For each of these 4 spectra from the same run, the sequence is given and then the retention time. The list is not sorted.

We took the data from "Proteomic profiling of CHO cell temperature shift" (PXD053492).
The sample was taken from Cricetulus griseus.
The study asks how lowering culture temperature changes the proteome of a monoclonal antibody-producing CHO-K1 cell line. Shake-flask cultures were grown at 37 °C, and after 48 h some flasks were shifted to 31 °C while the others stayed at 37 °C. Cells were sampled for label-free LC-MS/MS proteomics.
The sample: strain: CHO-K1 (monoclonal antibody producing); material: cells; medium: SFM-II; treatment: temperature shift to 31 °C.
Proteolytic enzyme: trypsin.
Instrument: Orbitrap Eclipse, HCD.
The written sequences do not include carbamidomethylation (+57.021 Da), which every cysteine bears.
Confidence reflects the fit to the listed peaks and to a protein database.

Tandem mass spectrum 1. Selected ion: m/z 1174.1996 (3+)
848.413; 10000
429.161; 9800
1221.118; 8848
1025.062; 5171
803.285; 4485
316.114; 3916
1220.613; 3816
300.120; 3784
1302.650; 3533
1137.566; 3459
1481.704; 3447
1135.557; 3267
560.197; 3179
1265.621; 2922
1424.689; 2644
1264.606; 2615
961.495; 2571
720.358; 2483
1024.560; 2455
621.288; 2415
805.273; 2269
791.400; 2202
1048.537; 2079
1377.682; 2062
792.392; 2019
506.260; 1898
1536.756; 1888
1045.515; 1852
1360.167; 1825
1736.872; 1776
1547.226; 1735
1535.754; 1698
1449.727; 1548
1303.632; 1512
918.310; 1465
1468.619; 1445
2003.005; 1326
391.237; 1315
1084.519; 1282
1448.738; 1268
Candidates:
  [Acetyl]-AGEEMNEDYPVEIHESLSALESSLGAVDDMLK 0.99
Labelled peaks:
391.237,y3+
506.260,y4+
621.288,y5+
720.358,y6+
791.400,y7+
848.413,y8+
961.495,y9+
1048.537,y10+
1135.557,y11+
1264.606,y12+
1377.682,y13+
1448.738,y14+
1535.754,y15+
1220.613,y23++
300.120,b3+
429.161,b4+
560.197,b5+
803.285,b7+
918.310,b8+
316.114,internal GEE
1221.118,y23++ 13C
1536.756,y15+ 13C
Retention time: 141.7 min

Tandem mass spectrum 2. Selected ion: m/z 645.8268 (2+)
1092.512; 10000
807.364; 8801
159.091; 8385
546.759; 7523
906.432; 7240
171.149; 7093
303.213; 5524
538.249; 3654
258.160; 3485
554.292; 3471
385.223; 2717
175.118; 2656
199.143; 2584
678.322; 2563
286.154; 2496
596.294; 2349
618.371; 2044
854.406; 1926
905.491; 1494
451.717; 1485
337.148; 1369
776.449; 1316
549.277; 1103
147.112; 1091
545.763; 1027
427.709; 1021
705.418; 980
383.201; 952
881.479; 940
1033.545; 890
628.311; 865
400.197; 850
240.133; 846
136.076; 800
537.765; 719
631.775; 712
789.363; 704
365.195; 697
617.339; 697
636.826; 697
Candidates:
  VVWVEEMDKR 0.99
Labelled peaks:
175.118,y1+
303.213,y2+
549.277,y4+
678.322,y5+
807.364,y6+
906.432,y7+
1092.512,y8+
546.759,y8++
596.294,y9++
199.143,b2+
385.223,b3+
538.249,y8-NH3++
171.149,a2+
636.826,precursor-H2O++
258.160,internal VW-CO
286.154,internal VW
159.091,W immonium
Retention time: 59.4 min

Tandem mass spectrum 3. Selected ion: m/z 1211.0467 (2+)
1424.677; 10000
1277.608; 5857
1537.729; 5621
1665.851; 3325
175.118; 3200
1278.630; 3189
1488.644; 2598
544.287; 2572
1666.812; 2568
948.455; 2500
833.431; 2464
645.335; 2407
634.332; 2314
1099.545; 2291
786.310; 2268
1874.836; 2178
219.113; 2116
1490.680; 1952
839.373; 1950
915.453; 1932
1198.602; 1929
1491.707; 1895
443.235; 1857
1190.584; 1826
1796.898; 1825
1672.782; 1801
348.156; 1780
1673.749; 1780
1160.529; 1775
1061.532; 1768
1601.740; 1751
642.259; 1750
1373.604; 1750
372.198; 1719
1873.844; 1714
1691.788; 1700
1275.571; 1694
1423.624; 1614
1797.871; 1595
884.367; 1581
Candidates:
  AFEYNMQIFSELDQAGSMLAR 0.90
Labelled peaks:
175.118,y1+
634.332,y6+
833.431,y8+
948.455,y9+
1061.532,y10+
1190.584,y11+
1277.608,y12+
1424.677,y13+
1665.851,y15+
1796.898,y16+
219.113,b2+
348.156,b3+
884.367,b7+
Retention time: 133.9 min

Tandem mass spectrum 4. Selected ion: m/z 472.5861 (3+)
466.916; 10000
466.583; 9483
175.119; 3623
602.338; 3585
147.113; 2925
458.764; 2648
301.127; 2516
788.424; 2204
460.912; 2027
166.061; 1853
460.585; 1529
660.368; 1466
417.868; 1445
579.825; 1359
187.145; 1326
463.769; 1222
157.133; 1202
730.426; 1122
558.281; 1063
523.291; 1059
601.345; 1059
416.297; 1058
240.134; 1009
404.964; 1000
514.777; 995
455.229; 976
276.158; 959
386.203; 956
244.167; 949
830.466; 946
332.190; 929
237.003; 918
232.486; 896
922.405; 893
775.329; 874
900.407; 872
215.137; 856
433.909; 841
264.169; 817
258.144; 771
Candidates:
  QELEKQDELKR 0.99
Labelled peaks:
175.119,y1+
416.297,y3+
660.368,y5+
788.424,y6+
458.764,y7++
579.825,y9++
264.169,y4-H2O++
386.203,y6-NH3++
514.777,y8-NH3++
466.583,precursor-H2O+++
466.916,precursor-NH3+++
240.134,internal EK-H2O
258.144,internal EK
Retention time: 22.5 min